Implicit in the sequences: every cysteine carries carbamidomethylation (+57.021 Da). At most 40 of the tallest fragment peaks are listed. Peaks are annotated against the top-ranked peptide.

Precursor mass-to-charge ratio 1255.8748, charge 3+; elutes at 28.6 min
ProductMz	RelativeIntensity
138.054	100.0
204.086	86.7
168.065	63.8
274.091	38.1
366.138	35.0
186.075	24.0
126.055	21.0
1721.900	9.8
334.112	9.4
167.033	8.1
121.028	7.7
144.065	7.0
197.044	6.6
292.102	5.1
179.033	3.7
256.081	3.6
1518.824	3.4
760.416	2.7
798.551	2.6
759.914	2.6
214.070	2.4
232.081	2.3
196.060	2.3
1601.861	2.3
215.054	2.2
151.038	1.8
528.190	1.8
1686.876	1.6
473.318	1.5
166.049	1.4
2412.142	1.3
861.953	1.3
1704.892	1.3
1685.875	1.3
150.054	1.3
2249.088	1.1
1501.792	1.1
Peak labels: nothing assigned
Peptide matches: not identified
Precursor neutral mass: 3764.603 Da

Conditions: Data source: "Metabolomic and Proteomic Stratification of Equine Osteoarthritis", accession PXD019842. The sample was taken from Equus caballus. The sample: material: synovial fluid; extract: ProteoMiner depleted. Digest: trypsin. Tandem mass spectra were obtained on Q Exactive.